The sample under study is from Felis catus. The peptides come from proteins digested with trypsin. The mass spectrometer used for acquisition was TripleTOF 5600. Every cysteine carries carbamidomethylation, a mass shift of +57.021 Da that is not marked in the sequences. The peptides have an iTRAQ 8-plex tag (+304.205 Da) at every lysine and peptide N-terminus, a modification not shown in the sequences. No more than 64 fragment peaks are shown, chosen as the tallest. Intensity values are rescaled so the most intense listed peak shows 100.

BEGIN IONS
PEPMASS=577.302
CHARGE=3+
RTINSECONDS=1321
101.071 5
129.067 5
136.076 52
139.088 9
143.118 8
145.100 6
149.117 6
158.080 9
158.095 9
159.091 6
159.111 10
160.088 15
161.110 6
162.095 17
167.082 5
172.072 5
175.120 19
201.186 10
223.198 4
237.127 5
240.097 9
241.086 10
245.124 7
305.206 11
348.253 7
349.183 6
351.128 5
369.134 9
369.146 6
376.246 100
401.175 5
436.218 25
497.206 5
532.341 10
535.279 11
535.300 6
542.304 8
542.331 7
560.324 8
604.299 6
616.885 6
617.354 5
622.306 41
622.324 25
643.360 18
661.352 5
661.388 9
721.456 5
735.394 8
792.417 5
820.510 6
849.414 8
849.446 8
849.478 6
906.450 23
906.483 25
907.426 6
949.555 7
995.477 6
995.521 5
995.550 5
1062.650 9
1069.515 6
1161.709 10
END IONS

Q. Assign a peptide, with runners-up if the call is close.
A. APSTYGGGLSVSSSR (confidence 99%)

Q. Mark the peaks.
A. 175.120 -> y1, 349.183 -> y3, 436.218 -> y4, 535.279 -> y5, 622.324 -> y6, 735.394 -> y7, 792.417 -> y8, 849.446 -> y9, 906.450 -> y10, 1069.515 -> y11, 376.246 -> b1, 560.324 -> b3, 661.388 -> b4, 995.521 -> b8, 158.095 -> y1-NH3, 245.124 -> y2-NH3, 604.299 -> y6-H2O, 542.331 -> b3-H2O, 643.360 -> b4-H2O, 348.253 -> a1, 532.341 -> a3, 172.072 -> internal-GGG, 136.076 -> imm. Y

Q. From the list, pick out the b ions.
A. b1, b3, b4 and b8.

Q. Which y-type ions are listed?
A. y1, y3, y4, y5, y6, y7, y8, y9, y10 and y11.

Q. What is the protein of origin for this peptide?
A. Keratin, type I cytoskeletal 14 (KRT14, P02533, Homo sapiens), residues 42 to 56.